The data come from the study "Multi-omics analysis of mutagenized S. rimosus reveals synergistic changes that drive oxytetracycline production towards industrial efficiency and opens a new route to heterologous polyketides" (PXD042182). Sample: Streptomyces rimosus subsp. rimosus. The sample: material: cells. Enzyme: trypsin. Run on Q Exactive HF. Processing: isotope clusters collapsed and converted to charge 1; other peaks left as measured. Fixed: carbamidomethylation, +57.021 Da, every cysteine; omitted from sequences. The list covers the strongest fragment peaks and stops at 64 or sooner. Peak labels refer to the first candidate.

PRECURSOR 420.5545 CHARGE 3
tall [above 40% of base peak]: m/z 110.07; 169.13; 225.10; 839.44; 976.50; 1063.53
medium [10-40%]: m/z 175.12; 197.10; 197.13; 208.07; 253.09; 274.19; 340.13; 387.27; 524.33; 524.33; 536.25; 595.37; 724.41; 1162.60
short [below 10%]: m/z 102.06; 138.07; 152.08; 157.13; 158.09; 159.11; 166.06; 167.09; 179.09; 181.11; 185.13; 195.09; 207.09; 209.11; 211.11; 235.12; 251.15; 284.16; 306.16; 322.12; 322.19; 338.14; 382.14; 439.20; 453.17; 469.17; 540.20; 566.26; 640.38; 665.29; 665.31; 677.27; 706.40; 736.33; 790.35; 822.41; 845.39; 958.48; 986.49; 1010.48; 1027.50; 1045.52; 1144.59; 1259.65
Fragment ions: 175.12 y1 | 274.19 y2 | 387.27 y3 | 524.33 y4 | 595.37 y5 | 724.41 y6 | 839.44 y7 | 976.50 y8 | 1063.53 y9 | 1162.60 y10 | 197.13 b2 | 284.16 b3 | 211.11 b4^2 | 536.25 b5 | 665.29 b6 | 736.33 b7 | 158.09 y1-NH3 | 706.40 y6-H2O | 822.41 y7-NH3 | 958.48 y8-H2O | 1045.52 y9-H2O | 1144.59 y10-H2O | 169.13 a2 | 1259.65 precursor | 181.11 internal-AH-CO | 197.10 internal-SH-CO | 207.09 internal-SH-H2O | 209.11 internal-AH | 225.10 internal-SH | 251.15 internal-HL | 253.09 internal-HD | 322.12 internal-SHD-H2O | 322.19 internal-AHL | 340.13 internal-SHD | 382.14 internal-HDE | 439.20 internal-VSHD | 453.17 internal-HDEA | 469.17 internal-SHDE | 102.06 E immonium | 110.07 H immonium
Proposed peptide: PVSHDEAHLVR 99%
Elemental formula: C54H86N18O17
Monoisotopic mass: 1258.6418 Da
Matched intensity: 85%
Backbone bonds with an ion: 10 of 10
Observed mass: 1258.642 Da
Termini: one end was not made by the enzyme